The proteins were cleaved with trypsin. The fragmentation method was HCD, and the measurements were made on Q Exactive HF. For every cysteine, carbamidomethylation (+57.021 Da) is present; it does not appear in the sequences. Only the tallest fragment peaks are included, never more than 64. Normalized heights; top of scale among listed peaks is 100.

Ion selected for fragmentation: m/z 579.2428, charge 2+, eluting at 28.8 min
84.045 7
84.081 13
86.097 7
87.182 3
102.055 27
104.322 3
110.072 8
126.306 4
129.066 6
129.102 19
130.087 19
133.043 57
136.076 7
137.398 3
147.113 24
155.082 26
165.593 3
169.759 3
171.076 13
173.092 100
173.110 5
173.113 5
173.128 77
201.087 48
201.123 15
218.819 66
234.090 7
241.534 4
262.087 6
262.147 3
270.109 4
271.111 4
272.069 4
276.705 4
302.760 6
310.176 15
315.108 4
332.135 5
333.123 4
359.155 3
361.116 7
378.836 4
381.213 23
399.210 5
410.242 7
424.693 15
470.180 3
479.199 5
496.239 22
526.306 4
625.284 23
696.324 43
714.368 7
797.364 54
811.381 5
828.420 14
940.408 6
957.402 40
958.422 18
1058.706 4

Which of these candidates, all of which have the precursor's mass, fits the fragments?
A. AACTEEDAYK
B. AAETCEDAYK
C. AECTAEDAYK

C. The matched b and y ions number 5 for A, 5 for B and 11 for C.

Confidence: very strong
Peak assignments:
- 147.113: y(1)
- 310.176: y(2)
- 381.213: y(3)
- 496.239: y(4)
- 625.284: y(5)
- 696.324: y(6)
- 797.364: y(7)
- 957.402: y(8)
- 479.199: y(8)++
- 201.087: b(2)
- 361.116: b(3)
- 129.102: y(1)-H2O
- 130.087: y(1)-NH3
- 173.092: a(2)
- 333.123: a(3)
- 234.090: internal-CT-CO
- 262.087: internal-CT
- 84.045: immonium E-H2O
- 84.081: immonium K-NH3
- 102.055: immonium E
- 133.043: immonium C(cam)
- 136.076: immonium Y